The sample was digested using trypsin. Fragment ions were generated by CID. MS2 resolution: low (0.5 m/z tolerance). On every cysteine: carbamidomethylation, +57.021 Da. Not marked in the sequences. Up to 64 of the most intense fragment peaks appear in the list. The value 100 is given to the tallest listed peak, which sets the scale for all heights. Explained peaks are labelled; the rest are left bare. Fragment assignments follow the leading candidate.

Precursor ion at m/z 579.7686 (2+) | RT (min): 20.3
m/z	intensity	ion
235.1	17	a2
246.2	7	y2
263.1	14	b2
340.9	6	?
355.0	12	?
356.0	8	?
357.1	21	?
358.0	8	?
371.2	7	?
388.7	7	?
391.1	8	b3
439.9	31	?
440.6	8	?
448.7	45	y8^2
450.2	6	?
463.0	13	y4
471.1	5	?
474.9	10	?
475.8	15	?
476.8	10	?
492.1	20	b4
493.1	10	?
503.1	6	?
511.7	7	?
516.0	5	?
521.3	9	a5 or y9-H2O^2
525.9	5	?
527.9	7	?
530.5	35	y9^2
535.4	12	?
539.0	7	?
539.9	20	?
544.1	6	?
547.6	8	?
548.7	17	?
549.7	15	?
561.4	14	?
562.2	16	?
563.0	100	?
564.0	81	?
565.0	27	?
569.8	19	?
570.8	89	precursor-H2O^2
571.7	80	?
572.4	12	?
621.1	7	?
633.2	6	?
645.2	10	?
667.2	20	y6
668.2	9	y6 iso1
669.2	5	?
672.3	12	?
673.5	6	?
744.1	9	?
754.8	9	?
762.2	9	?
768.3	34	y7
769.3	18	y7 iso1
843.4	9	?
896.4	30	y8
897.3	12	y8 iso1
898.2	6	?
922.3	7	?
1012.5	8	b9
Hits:
* VYQTGM[Oxidation]GCVK | confident
Modifications: oxidation on M6; Monoisotopic mass: 1157.5209 Da; Precursor mass error: +1.5 ppm; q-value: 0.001; Residues the ladder does not order: G5-M6, G7-C8